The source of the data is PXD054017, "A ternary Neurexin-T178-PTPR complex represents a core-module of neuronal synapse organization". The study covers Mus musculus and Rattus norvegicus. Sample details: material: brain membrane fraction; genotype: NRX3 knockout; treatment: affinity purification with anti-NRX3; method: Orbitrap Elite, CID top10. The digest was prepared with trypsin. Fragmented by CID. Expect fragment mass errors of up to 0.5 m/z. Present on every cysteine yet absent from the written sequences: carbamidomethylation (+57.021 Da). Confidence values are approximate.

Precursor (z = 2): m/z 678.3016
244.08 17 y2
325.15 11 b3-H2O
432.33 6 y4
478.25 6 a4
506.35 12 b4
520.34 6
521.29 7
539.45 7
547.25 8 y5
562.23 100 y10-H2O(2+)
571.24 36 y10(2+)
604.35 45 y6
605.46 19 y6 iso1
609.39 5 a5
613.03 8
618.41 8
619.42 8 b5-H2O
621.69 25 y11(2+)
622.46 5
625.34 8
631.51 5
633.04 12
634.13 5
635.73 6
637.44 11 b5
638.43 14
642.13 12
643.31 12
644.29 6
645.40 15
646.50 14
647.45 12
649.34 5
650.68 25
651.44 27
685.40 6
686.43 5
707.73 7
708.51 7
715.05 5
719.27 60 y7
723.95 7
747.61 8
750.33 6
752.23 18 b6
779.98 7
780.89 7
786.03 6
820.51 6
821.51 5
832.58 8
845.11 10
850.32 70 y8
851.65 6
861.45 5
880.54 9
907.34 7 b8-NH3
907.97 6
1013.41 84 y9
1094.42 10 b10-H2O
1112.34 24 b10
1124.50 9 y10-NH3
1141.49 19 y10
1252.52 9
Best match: LTQYMDGN(deam)GMPK (confidence 98%)
Mods: deamidation on N8 | Chemical formula: C57H90N14O20S2 | Precursor mass error: -0.8 ppm | Explained intensity: 63% | Backbone bonds with an ion: 9 of 11 | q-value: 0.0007 | Neutral mass: 1354.589 Da